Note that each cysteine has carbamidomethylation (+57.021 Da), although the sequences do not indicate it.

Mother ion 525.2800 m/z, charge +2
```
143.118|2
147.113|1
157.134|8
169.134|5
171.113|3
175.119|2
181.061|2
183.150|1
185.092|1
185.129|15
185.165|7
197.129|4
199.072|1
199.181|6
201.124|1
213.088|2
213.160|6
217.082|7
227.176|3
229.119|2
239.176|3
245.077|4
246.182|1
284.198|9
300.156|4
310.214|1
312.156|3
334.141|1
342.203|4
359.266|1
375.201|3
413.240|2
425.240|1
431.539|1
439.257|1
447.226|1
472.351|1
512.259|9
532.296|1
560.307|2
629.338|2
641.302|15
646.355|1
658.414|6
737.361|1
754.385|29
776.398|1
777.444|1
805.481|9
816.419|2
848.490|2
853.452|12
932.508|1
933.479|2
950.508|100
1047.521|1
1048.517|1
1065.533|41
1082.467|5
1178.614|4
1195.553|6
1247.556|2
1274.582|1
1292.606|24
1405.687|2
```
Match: DEFGEILVK (high)
Modifications: none; Molecular formula: C48H76N10O16; Calculated monoisotopic mass: 1048.5441 Da; Backbone bonds with an ion: 6 of 8; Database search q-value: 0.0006; Residues whose order the peaks leave open: D1-E2, G4-E5
Annotated peaks: {"805.481": "y(7)", "217.082": "a(2)", "658.414": "y(6)", "245.077": "b(2)", "147.113": "y(1)", "359.266": "y(3)", "246.182": "y(2)", "472.351": "y(4)"}

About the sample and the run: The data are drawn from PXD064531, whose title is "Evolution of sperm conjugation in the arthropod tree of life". The sample: organism: Cuerna striata; material: spermatostyles (pooled from several males); extract: SDS-PAGE gel slice, in-gel tryptic digest; fraction: gel slice 3. The protease used was trypsin. Run on Orbitrap Fusion Lumos.